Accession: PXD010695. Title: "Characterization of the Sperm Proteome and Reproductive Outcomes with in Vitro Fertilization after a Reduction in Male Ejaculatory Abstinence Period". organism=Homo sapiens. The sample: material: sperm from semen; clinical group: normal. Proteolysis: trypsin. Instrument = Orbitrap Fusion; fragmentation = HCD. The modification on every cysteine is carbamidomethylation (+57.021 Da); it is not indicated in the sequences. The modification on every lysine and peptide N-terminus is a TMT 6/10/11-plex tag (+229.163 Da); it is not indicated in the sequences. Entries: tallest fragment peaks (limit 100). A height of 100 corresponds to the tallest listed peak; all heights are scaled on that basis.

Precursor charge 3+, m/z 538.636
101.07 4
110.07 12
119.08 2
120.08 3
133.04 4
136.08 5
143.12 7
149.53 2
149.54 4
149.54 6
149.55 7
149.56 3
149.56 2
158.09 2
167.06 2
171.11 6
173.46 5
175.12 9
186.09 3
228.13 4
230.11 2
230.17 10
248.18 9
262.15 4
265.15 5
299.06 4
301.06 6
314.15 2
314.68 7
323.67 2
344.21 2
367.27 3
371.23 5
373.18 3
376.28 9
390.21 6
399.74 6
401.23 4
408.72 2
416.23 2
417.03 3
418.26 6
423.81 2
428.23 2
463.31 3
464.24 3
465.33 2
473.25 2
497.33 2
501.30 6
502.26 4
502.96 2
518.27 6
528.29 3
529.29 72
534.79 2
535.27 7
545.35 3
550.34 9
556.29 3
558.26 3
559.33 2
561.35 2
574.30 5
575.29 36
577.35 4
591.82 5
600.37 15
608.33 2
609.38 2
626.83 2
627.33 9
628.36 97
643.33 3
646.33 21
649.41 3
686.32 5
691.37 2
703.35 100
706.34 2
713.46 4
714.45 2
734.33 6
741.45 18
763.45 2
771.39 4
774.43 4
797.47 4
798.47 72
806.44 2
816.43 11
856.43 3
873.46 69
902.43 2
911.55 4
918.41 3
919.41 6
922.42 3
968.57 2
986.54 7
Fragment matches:
* 101.07 = immonium Q
* 143.12 = internal IG-CO
* 158.09 = y1-NH3
* 171.11 = internal IG
* 175.12 = y1
* 186.09 = internal GQ
* 228.13 = internal QV
* 230.17 = intact tag
* 262.15 = y2
* 314.15 = internal GQQ
* 323.67 = y6 2+
* 344.21 = b1
* 373.18 = y3-NH3
* 390.21 = y3
* 401.23 = b2
* 408.72 = y8 2+
* 428.23 = y9-H2O 2+
* 501.30 = a3
* 518.27 = y4
* 529.29 = b3
* 534.79 = y11-NH3 2+
* 558.26 = y5-NH3
* 575.29 = y5
* 600.37 = a4
* 627.33 = y13-NH3 2+
* 628.36 = b4
* 646.33 = y6
* 686.32 = y7-NH3
* 703.35 = y7
* 713.46 = a5
* 741.45 = b5
* 798.47 = b6
* 816.43 = y8
* 856.43 = y9-NH3
* 873.46 = y9
* 911.55 = b7
* 968.57 = b8
* 986.54 = y10
Peptide call: NGQVIGIGAGQQSR, almost certain, 99%
Theoretical neutral mass: 1612.8848 Da; Matched intensity: 72%; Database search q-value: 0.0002; Source protein: Bifunctional purine biosynthesis protein ATIC (ATIC, P31939); Residues: 438-451; Organism: Homo sapiens